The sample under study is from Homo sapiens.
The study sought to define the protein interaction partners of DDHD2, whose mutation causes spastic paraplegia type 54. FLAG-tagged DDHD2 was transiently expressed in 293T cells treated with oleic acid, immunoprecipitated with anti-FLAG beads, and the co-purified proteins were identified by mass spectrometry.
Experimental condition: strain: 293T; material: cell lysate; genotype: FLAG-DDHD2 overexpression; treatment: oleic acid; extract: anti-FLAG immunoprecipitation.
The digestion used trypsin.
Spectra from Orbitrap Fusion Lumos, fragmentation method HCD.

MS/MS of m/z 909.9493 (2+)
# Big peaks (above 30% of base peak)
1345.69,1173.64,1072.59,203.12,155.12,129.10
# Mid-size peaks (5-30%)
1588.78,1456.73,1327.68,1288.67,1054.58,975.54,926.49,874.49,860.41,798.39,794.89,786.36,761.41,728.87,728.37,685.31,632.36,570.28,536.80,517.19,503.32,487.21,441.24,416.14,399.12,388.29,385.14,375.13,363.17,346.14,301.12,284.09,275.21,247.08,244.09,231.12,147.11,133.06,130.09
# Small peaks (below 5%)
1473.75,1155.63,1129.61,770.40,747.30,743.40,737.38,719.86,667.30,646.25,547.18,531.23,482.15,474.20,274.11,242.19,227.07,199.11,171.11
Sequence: VMDQGDTPTLEEDLKK
Chance of being right: 0.99
Calculated mass: 1817.8717 Da; Bonds covered: 15 of 15; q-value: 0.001; Organism: Homo sapiens; Neutral mass: 1817.884 Da; Specificity: one end was not made by the enzyme; Order not shown by the fragments: none
Identified fragments: 129.10 = y1-18 | 130.09 = y1-17 | 147.11 = y1 | 171.11 = int TP-28 | 199.11 = int TP | 203.12 = a2 | 231.12 = b2 | 242.19 = int LK | 244.09 = int DQ | 247.08 = int MD | 274.11 = int GDT | 275.21 = y2 | 301.12 = int DQG | 346.14 = b3 | 375.13 = int MDQ | 388.29 = y3 | 416.14 = int DQGD | 441.24 = int PTLE | 474.20 = b4 | 487.21 = int LEED | 503.32 = y4 | 531.23 = b5 | 536.80 = y9^2 | 570.28 = int PTLEE | 632.36 = y5 | 646.25 = b6 | 685.31 = int PTLEED | 728.37 = y13-18^2 | 728.87 = y13-17^2 | 737.38 = y13^2 | 743.40 = y6-18 | 747.30 = b7 | 761.41 = y6 | 794.89 = y14^2 | 860.41 = y15^2 | 874.49 = y7 | 975.54 = y8 | 1054.58 = y9-18 | 1072.59 = y9 | 1155.63 = y10-18 | 1173.64 = y10 | 1288.67 = y11 | 1327.68 = y12-18 | 1345.69 = y12 | 1456.73 = y13-17 | 1473.75 = y13 | 1588.78 = y14